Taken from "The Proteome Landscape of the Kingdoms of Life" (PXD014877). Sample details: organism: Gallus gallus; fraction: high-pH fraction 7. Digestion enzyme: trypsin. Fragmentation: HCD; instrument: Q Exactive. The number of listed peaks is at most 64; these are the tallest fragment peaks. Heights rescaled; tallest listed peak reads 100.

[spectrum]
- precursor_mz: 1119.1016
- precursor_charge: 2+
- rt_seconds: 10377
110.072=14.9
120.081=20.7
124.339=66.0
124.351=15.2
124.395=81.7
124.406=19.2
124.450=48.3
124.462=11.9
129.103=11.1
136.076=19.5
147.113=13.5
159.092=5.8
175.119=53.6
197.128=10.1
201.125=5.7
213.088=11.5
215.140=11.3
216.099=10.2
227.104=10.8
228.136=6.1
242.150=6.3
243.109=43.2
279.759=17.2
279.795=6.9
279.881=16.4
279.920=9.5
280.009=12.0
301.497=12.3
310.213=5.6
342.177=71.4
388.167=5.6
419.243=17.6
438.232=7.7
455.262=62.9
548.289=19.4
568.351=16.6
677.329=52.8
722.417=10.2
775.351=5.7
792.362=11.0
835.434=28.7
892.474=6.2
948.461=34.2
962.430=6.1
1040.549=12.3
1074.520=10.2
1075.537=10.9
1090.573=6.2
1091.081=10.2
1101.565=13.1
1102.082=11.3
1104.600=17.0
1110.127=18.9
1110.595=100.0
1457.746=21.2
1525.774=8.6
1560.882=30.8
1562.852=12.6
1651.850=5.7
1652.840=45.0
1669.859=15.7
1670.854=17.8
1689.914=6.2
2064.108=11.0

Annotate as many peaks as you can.
  175.119 y_1 +R
  419.243 y_3 +IM
  548.289 y_4 +E
  677.329 y_5 +E
  792.362 y_6 +D
  948.461 y_7 +R
  1669.859 y_14
  835.434 y_14++
  243.109 b_2 +NQ
  342.177 b_3 +V
  455.262 b_4 +I
  568.351 b_5 +I
  1560.882 b_14
  1689.914 b_15 +E
  1651.850 y_14-H2O
  1652.840 y_14-NH3
  438.232 b_4-NH3
  1110.595 parent-NH3++
  201.125 int(LS)
  213.088 int(PD)
  228.136 int(QV)
  310.213 int(PLV)
  1670.854 y_14 13C

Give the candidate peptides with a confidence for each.
NQVIIPLVLSPDRDEEIMR
Chance of being right: 99%
Other candidates: n/a

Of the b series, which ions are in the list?
b2, b3, b4, b5, b14 and b15.

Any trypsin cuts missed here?
Yes, 1; the enzyme did not cut after R13.

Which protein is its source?
Mediator of RNA polymerase II transcription subunit 8 (MED8, A0A8V0ZI63, Gallus gallus), residues 80 to 98.